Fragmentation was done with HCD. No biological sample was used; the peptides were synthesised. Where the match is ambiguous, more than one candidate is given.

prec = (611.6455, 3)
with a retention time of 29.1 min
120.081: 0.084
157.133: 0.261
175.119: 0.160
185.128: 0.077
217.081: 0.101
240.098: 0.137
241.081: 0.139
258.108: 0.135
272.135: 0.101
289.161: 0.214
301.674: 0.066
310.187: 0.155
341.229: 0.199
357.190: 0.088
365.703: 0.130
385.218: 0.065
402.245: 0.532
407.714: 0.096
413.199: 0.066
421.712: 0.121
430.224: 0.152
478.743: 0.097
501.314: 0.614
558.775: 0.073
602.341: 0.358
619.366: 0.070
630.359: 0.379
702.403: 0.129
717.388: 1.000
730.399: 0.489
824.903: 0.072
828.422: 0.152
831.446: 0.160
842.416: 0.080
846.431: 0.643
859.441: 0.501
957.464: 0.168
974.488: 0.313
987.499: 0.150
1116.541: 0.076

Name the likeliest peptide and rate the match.
AIRFNQEQESEVLNR
How sure: high, 99%

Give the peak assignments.
120.081 (immonium F), 157.133 (a2), 175.119 (y1), 185.128 (b2), 217.081 (internal ES), 240.098 (internal QE-H2O), 258.108 (internal QE), 272.135 (y2-NH3), 289.161 (y2), 301.674 (b5²⁺), 341.229 (b3), 357.190 (b6-NH3²⁺), 365.703 (b6²⁺), 385.218 (y3-NH3), 402.245 (y3), 421.712 (b7-NH3²⁺), 430.224 (b7²⁺), 478.743 (y8-H2O²⁺), 501.314 (y4), 558.775 (b9²⁺), 602.341 (b5), 630.359 (y5), 702.403 (a6), 717.388 (y6), 730.399 (b6), 824.903 (y13²⁺), 828.422 (y7-H2O), 831.446 (a7), 842.416 (b7-NH3), 846.431 (y7), 859.441 (b7), 957.464 (y8-NH3), 974.488 (y8), 987.499 (b8), 1116.541 (b9)

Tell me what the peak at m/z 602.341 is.
m/z 602.341 is assigned as b5, that is, the first 5 residues (AIRFN), charge 1+.

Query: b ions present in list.
b2, b3, b5, b6, b7, b8 and b9.

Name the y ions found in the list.
y1, y2, y3, y4, y5, y6, y7, y8 and y13.